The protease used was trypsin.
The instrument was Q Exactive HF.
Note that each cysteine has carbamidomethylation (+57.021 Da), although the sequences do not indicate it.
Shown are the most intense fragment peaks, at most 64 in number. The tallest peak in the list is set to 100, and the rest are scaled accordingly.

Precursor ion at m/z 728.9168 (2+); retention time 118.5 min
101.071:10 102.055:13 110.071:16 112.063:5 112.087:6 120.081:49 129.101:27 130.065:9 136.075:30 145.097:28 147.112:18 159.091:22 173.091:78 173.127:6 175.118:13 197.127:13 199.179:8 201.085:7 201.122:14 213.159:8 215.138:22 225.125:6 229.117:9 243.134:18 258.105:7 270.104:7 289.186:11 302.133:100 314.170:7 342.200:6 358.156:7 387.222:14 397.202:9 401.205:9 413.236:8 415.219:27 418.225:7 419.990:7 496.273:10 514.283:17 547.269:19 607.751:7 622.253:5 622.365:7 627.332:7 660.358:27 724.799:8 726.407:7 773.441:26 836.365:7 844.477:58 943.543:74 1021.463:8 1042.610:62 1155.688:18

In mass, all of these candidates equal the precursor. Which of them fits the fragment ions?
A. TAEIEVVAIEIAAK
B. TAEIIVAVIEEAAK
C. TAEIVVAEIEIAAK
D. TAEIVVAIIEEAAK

D = TAEIVVAIIEEAAK. Totals of matched b and y ions: 7 for A, 10 for B, 12 for C and 15 for D.

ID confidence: near certain, 99%
Fragment annotation:
  102.055 E immonium
  129.101 y1-H2O+
  145.097 a2+
  147.112 y1+
  173.091 b2+
  201.085 int AE
  201.122 y2-NH3+
  213.159 int IV
  215.138 int EI-CO
  243.134 int EI
  289.186 y3+
  302.133 b3+
  314.170 int AEI
  342.200 int EIV
  387.222 y7++
  397.202 b4-H2O+
  401.205 y4-NH3+
  413.236 int AEIV
  415.219 b4+
  418.225 y4+
  496.273 b5-H2O+
  514.283 b5+
  547.269 y5+
  660.358 y6+
  773.441 y7+
  844.477 y8+
  943.543 y9+
  1042.610 y10+
  1155.688 y11+